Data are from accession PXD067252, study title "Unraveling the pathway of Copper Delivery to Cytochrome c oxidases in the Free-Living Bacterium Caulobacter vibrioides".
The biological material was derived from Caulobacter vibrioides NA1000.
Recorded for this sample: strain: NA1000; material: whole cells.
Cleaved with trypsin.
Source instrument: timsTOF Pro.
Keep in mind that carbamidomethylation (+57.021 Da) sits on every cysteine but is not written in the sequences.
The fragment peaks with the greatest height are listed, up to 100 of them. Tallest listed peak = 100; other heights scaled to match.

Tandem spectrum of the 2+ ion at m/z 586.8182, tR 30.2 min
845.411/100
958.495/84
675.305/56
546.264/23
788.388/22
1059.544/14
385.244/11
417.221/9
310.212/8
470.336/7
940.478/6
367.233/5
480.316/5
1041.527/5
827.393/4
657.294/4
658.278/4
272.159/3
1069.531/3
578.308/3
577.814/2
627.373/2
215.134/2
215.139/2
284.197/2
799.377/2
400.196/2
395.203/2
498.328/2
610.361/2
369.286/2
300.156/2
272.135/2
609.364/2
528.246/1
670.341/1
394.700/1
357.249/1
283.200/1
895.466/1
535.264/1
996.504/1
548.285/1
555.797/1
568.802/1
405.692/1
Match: ITIGLEEQNR (prob. 99%)
Modified residues: none | Mass error: +1.8 ppm | Bonds covered: 7 of 9 | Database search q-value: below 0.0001 | Taxon: Caulobacter vibrioides | Measured neutral mass: 1171.622 Da
Matched peaks: 215.139 [b2], 272.135 [y2-NH3], 272.159 [internal TIG], 284.197 [internal IGL], 300.156 [internal GLE], 310.212 [b3-H2O], 357.249 [a4], 367.233 [b4-H2O], 385.244 [b4], 394.700 [y6++], 400.196 [y3-NH3], 417.221 [y3], 470.336 [a5], 480.316 [b5-H2O], 498.328 [b5], 546.264 [y4], 577.814 [prec-H2O++], 578.308 [prec-NH3++], 609.364 [b6-H2O], 627.373 [b6], 657.294 [y5-H2O], 658.278 [y5-NH3], 675.305 [y5], 788.388 [y6], 827.393 [y7-H2O], 845.411 [y7], 940.478 [y8-H2O], 958.495 [y8], 1041.527 [y9-H2O], 1059.544 [y9]